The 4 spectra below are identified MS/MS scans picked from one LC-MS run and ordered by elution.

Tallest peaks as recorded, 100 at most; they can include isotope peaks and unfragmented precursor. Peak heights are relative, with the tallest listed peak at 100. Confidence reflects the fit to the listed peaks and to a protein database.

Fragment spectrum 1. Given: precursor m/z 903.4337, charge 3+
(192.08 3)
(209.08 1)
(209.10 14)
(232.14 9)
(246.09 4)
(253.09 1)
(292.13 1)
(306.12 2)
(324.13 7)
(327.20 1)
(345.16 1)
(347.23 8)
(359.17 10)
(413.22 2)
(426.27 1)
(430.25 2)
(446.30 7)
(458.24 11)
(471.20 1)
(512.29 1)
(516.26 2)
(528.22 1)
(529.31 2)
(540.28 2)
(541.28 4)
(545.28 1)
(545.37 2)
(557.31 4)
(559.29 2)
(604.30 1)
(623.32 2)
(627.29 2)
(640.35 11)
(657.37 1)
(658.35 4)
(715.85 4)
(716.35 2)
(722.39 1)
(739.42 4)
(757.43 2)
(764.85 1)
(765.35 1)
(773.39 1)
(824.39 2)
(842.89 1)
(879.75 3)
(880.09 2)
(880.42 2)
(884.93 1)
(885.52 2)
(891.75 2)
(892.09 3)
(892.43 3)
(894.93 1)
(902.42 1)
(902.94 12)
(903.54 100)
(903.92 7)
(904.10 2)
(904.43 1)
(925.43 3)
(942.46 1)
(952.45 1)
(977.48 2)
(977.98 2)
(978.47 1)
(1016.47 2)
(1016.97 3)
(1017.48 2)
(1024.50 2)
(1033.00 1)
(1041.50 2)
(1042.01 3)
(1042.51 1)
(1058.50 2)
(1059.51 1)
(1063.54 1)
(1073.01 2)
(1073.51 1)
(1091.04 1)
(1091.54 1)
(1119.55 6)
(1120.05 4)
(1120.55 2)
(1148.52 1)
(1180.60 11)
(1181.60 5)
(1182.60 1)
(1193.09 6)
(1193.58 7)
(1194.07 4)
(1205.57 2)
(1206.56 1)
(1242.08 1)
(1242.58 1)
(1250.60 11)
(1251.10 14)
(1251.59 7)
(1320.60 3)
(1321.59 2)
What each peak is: 232.14 y(2) | 604.30 y(6) | 824.39 y(8) | 925.43 y(9) | 1024.50 y(10) | 1180.60 y(12) | 884.93 y(17) 2+ | 977.48 y(19) 2+ | 1041.50 y(20) 2+ | 1091.04 y(21) 2+ | 1119.55 y(22) 2+ | 1193.09 y(23) 2+ | 1250.60 y(24) 2+ | 879.75 y(25) 3+ | 209.10 b(2) | 324.13 b(3) | 471.20 b(4) | 528.22 b(5) | 627.29 b(6) | 764.85 b(14) 2+ | 842.89 b(16) 2+ | 1033.00 y(20)-NH3 2+ | 1242.08 y(24)-NH3 2+ | 306.12 b(3)-H2O | 765.35 b(14) 2+ isotope | 880.09 y(25) 3+ isotope | 880.42 y(25) 3+ 2nd isotope | 977.98 y(19) 2+ isotope | 978.47 y(19) 2+ 2nd isotope | 1042.01 y(20) 2+ isotope | 1042.51 y(20) 2+ 2nd isotope | 1091.54 y(21) 2+ isotope | 1120.05 y(22) 2+ isotope | 1120.55 y(22) 2+ 2nd isotope | 1181.60 y(12) isotope | 1182.60 y(12) 2nd isotope | 1242.58 y(24)-NH3 2+ isotope | 1251.10 y(24) 2+ isotope | 1251.59 y(24) 2+ 2nd isotope
Rank 1: AHDFGVQANRPYGDGVVTGYGTVDGR
Match confidence: high
Formula: C117H174N36O39
Matched intensity: 34%
Bond coverage: 14 of 25
Order not shown by the fragments: A8-N9, R10-D14, G15-V16, G19-Y20, G21-D24, G25-R26

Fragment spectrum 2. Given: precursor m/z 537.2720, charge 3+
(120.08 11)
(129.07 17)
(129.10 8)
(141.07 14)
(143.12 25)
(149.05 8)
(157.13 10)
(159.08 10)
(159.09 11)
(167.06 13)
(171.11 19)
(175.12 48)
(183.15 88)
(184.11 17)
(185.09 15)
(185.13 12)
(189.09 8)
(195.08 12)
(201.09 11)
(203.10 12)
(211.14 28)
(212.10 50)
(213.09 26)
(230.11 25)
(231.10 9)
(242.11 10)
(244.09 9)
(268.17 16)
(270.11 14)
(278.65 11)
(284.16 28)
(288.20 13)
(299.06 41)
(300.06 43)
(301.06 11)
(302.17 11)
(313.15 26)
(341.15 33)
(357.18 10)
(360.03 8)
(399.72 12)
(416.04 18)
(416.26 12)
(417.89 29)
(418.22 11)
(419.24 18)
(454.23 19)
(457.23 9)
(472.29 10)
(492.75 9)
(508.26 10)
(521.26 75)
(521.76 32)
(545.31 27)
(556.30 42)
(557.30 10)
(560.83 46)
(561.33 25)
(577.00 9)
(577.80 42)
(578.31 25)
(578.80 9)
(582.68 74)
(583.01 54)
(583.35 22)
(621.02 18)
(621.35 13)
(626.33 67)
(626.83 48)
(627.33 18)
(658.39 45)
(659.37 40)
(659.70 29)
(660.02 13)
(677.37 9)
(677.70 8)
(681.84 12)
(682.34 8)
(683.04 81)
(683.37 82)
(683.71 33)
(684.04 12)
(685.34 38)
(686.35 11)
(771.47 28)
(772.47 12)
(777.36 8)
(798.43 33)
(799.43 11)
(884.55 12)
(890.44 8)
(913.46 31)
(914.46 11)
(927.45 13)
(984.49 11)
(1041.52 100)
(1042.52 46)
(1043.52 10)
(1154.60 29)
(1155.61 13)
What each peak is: 175.12 y(1) | 288.20 y(2) | 419.24 y(3) | 556.30 y(4) | 278.65 y(4) 2+ | 685.34 y(5) | 798.43 y(6) | 399.72 y(6) 2+ | 913.46 y(7) | 457.23 y(7) 2+ | 984.49 y(8) | 492.75 y(8) 2+ | 1041.52 y(9) | 521.26 y(9) 2+ | 1154.60 y(10) | 577.80 y(10) 2+ | 626.33 y(11) 2+ | 129.07 b(2) | 230.11 b(3) | 681.84 y(12)-H2O 2+ | 212.10 b(3)-H2O | 341.15 b(4)-H2O | 244.09 int GAD | 268.17 int PLG | 357.18 int LGAD | 454.23 int PLGAD | 521.76 y(9) 2+ isotope | 557.30 y(4) isotope | 578.31 y(10) 2+ isotope | 578.80 y(10) 2+ 2nd isotope | 626.83 y(11) 2+ isotope | 627.33 y(11) 2+ 2nd isotope | 682.34 y(12)-H2O 2+ isotope | 686.35 y(5) isotope | 799.43 y(6) isotope | 914.46 y(7) isotope | 1042.52 y(9) isotope | 1043.52 y(9) 2nd isotope | 1155.61 y(10) isotope
Rank 1: AGTEPLGADIEHMIR
Match confidence: high
Formula: C68H112N20O23S
Matched intensity: 43%
Bond coverage: 13 of 14
Order not shown by the fragments: A1-G2

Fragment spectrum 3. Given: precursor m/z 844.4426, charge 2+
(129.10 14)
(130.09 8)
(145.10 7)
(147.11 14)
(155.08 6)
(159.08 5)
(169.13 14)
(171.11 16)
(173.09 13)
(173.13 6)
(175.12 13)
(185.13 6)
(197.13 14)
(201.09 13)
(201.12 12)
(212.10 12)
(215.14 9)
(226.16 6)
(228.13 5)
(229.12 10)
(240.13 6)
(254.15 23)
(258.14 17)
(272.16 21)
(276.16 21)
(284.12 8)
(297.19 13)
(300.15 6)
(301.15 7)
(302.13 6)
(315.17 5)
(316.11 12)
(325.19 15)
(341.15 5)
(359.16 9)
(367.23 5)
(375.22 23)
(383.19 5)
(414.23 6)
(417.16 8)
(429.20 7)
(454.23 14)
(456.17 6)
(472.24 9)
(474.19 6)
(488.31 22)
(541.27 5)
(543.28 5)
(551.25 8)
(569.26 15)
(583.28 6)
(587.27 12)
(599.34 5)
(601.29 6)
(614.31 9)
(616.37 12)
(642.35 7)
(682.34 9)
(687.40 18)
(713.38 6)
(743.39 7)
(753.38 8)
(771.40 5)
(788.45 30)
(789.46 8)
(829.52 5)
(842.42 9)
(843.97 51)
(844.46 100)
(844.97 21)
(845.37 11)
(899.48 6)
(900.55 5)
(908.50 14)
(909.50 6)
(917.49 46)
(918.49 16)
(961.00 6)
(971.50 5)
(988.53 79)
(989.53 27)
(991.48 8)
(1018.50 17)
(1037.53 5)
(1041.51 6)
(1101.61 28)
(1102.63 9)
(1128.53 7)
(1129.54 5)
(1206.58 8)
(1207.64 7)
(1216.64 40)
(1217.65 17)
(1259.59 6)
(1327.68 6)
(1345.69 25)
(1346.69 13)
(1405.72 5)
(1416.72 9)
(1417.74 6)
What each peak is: 147.11 y(1) | 276.16 y(2) | 375.22 y(3) | 488.31 y(4) | 616.37 y(5) | 687.40 y(6) | 788.45 y(7) | 917.49 y(8) | 988.53 y(9) | 1101.61 y(10) | 1216.64 y(11) | 1345.69 y(12) | 1416.72 y(13) | 171.11 b(2) | 272.16 b(3) | 472.24 b(5) | 587.27 b(6) | 129.10 y(1)-H2O | 130.09 y(1)-NH3 | 258.14 y(2)-H2O | 599.34 y(5)-NH3 | 899.48 y(8)-H2O | 971.50 y(9)-NH3 | 1327.68 y(12)-H2O | 254.15 b(3)-H2O | 325.19 b(4)-H2O | 454.23 b(5)-H2O | 569.26 b(6)-H2O | 682.34 b(7)-H2O | 753.38 b(8)-H2O | 145.10 int TA-CO | 155.08 int TA-H2O | 159.08 int GT | 173.09 int TA | 185.13 int LA | 201.09 int AE | 201.12 int DL-CO | 229.12 int DL | 284.12 int TAE-H2O | 300.15 int DLA | 301.15 int TAQ | 302.13 int TAE | 316.11 int AED | 359.16 int GTAE | 414.23 int TAQL | 417.16 int TAED | 429.20 int AEDL | 789.46 y(7) isotope | 918.49 y(8) isotope | 989.53 y(9) isotope | 1217.65 y(11) isotope | 1346.69 y(12) isotope
Rank 1: LGTAEDLAETAQLVEK
Match confidence: high
Formula: C72H122N18O28
Matched intensity: 61%
Bond coverage: 14 of 15
Order not shown by the fragments: L1-G2
Apparently also in the isolation window: GIPVLGIEPTPGPAAAAR (2+), giving 175.12 y(1) | 367.23 b(4) | 908.50 y(10) | 1037.53 y(11) | 1207.64 y(13)

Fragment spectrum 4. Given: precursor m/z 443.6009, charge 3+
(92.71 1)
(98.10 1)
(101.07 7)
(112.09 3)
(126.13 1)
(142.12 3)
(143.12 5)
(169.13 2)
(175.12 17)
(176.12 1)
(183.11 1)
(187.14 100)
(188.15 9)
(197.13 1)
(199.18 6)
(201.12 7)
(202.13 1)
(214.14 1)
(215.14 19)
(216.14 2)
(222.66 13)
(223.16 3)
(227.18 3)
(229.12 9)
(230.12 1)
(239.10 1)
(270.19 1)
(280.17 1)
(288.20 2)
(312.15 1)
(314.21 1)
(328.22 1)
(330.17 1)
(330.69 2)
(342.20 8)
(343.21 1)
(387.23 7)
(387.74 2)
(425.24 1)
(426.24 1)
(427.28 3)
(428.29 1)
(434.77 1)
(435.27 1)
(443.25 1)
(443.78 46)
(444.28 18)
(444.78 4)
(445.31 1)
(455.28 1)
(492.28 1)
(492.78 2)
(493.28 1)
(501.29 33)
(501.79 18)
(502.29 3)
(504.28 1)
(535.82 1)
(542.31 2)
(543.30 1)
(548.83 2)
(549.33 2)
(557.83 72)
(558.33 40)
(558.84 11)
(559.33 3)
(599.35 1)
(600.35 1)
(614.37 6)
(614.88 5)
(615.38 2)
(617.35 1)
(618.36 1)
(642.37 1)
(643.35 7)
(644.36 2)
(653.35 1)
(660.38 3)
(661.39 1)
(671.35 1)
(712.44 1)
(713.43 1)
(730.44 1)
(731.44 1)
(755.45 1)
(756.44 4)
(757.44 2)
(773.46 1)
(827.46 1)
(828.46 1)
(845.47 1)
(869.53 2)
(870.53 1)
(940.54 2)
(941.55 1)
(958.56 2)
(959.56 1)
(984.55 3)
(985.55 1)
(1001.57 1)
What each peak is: 175.12 y(1) | 222.66 y(3) 2+ | 280.17 y(4) 2+ | 660.38 y(5) | 330.69 y(5) 2+ | 773.46 y(6) | 387.23 y(6) 2+ | 1001.57 y(8) | 501.29 y(8) 2+ | 557.83 y(9) 2+ | 614.37 y(10) 2+ | 215.14 b(2) | 328.22 b(3) | 427.28 y(3)-NH3 | 214.14 y(3)-NH3 2+ | 542.31 y(4)-NH3 | 642.37 y(5)-H2O | 643.35 y(5)-NH3 | 755.45 y(6)-H2O | 756.44 y(6)-NH3 | 869.53 y(7)-NH3 | 434.77 y(7)-H2O 2+ | 984.55 y(8)-NH3 | 492.28 y(8)-H2O 2+ | 492.78 y(8)-NH3 2+ | 548.83 y(9)-H2O 2+ | 197.13 b(2)-H2O | 425.24 b(4)-H2O | 187.14 a(2) | 199.18 int LI-CO | 201.12 int ID-CO | 227.18 int LI | 229.12 int ID | 270.19 int LR | 312.15 int LTD-H2O | 330.17 int LTD | 342.20 int LID | 455.28 int LIDL | 112.09 immonium R-NH3 | 176.12 y(1) isotope | 188.15 a(2) isotope | 202.13 int ID-CO isotope | 216.14 b(2) isotope | 223.16 y(3) 2+ isotope | 230.12 int ID isotope | 343.21 int LID isotope | 387.74 y(6) 2+ isotope | 426.24 b(4)-H2O isotope | 428.29 y(3)-NH3 isotope | 435.27 y(7)-H2O 2+ isotope | 501.79 y(8) 2+ isotope | 502.29 y(8) 2+ 2nd isotope | 543.30 y(4)-NH3 isotope | 549.33 y(9)-H2O 2+ isotope | 558.33 y(9) 2+ isotope | 558.84 y(9) 2+ 2nd isotope | 559.33 y(9) 2+ 3rd isotope | 614.88 y(10) 2+ isotope | 615.38 y(10) 2+ 2nd isotope | 644.36 y(5)-NH3 isotope | 661.39 y(5) isotope | 757.44 y(6)-NH3 isotope | 870.53 y(7)-NH3 isotope | 985.55 y(8)-NH3 isotope
Rank 1: TLIDLLTDLRR
Match confidence: high
Formula: C58H105N17O18
Matched intensity: 81%
Bond coverage: 8 of 10
Order not shown by the fragments: D4-L5, L9-R10

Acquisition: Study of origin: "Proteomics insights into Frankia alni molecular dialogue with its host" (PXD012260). The sample derives from Frankia alni ACN14a. Recorded for this sample: strain: ACN14a. enzyme=trypsin. The instrument was Q Exactive.